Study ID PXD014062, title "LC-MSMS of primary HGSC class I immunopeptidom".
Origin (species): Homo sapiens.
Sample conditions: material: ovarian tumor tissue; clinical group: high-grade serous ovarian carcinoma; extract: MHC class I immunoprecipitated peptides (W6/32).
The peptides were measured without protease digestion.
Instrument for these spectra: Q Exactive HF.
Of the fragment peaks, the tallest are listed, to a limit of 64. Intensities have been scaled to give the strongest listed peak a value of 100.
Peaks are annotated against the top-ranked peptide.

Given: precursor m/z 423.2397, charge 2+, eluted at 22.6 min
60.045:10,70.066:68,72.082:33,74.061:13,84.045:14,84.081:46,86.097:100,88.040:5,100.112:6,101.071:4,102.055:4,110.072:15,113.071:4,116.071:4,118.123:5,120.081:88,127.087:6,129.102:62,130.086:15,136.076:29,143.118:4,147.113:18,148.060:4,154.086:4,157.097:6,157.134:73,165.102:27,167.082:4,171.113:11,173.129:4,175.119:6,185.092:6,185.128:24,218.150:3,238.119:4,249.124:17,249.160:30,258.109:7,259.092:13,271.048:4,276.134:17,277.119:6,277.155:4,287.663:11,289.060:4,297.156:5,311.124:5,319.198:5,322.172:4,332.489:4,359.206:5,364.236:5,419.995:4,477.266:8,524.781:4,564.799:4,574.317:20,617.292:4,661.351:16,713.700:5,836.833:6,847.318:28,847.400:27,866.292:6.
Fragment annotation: y1 +K (147.113) | y2 +A (218.150) | y3 +T (319.198) | y5 +SA (477.266) | y6 +P (574.317) | y6²⁺ (287.663) | y7 +S (661.351) | b2 +AL (185.128) | y1-H2O (129.102) | y1-NH3 (130.086) | y7-H2O²⁺ (322.172) | a2 (157.134) | imm(S) (60.045) | imm(P) (70.066) | imm(T) (74.061) | imm(K-NH3) (84.081) | imm(L/I) (86.097)
Best candidate: ALSPSATAK
Confidence: 99%
Also possible: none close
Elemental formula: C36H64N10O13; Theoretical neutral mass: 844.4654 Da; Explained intensity: 49%; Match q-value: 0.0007; Species: Homo sapiens; Precursor neutral mass: 844.465 Da; Order not shown by the fragments: A1-L2, S5-A6